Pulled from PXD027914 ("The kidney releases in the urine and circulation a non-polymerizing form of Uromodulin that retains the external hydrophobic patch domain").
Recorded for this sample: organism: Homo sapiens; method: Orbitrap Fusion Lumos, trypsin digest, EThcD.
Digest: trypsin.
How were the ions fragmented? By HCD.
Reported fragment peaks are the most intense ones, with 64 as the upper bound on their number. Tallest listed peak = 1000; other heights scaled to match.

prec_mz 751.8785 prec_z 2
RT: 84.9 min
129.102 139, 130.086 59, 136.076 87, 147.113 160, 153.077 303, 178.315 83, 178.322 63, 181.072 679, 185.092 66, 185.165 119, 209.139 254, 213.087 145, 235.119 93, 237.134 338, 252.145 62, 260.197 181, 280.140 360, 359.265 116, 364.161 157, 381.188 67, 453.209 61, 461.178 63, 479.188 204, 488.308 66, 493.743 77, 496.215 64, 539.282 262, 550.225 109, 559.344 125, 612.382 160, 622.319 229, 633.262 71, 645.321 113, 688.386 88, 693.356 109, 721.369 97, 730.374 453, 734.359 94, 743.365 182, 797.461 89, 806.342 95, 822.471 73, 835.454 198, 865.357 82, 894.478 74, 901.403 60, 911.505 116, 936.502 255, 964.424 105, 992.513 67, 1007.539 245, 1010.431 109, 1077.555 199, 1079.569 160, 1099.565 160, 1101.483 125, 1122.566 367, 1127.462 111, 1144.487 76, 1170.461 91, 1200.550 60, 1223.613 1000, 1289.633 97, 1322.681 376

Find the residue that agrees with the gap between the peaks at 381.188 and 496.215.
The residue matching the gap of 115.027 is aspartate (D), residue mass 115.027.

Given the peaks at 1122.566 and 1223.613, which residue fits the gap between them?
Observed difference: 101.047. Matching residue: threonine (T). Residue mass: 101.048.

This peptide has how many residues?
The peptide has 13 residues.

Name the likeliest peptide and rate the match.
[Carbamyl]-HVTDATFEAEVLK (very likely)

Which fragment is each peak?
y(1)+ (147.11), y(2)+ (260.20), y(3)+ (359.27), y(4)+ (488.31), y(5)+ (559.34), y(6)+ (688.39), y(7)+ (835.45), y(8)+ (936.50), y(9)+ (1007.54), y(10)+ (1122.57), y(11)+ (1223.61), y(12)+ (1322.68), b(1)+ (181.07), b(2)+ (280.14), b(3)+ (381.19), b(4)+ (496.22), b(10)+ (1144.49), y(1)-H2O+ (129.10), y(1)-NH3+ (130.09), a(1)+ (153.08), a(2)+ (252.15), precursor-NH3++ (743.37)

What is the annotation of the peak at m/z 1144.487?
m/z 1144.487 is labelled b(10)+, which refers to the first 10 residues (HVTDATFEAE), charge 1+.

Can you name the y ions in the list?
y1, y2, y3, y4, y5, y6, y7, y8, y9, y10, y11 and y12.

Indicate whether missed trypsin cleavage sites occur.
No missed cleavages.

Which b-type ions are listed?
b1, b2, b3, b4 and b10.